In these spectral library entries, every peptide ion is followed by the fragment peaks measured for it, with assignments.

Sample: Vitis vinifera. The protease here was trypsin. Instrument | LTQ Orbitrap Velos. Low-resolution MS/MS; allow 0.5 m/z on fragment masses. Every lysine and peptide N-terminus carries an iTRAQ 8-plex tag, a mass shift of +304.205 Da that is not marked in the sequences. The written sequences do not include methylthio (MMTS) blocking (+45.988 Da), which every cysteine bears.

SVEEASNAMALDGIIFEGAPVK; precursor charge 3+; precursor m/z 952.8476
647.52[100] y3
903.84[46] b15(2+)
775.58[44] y5
546.77[43] b8(2+)
1105.83[41] b19(2+)
1051.67[30] y7
790.67[22] b13(2+)
1294.65[22] b10
847.63[22]
1164.75[19] y8
1092.56[17] b8
429.09[16]
451.34[15] y1
1223.65[15] b9
846.95[14] b14(2+)
977.39[14] b16(2+)
1277.11[12]
1070.15[11] b18(2+)
718.67[10] y4
1902.30[10]
705.01[10]
1319.27[9]
820.46[9] b5
1692.95[9] b14
612.79[9]
1041.79[8] b17(2+)
1928.27[8]
1591.28[8]
1407.79[6] b11
1236.64[6]
781.80[5]
651.38[5]
1889.11[5]
1608.70[5]
833.08[5]
1654.30[5]
915.47[5]
892.63[5]
824.50[5]
1646.82[5]
1332.07[5]
1870.96[5]
1880.05[4]
1806.07[4] b15
942.58[4]
1011.23[4]
1203.88[4] b21(2+)
1232.94[4]
922.31[4]
704.39[4] b11(2+)
1254.80[4]
1847.46[4]
1505.10[4]
345.19[4]
759.33[4]
673.33[4]
1194.95[4]
1156.01[4]
1543.95[4]
1537.96[4]
1032.93[3]
266.71[3]
638.42[3]
579.42[3]
Confidence in the match: confident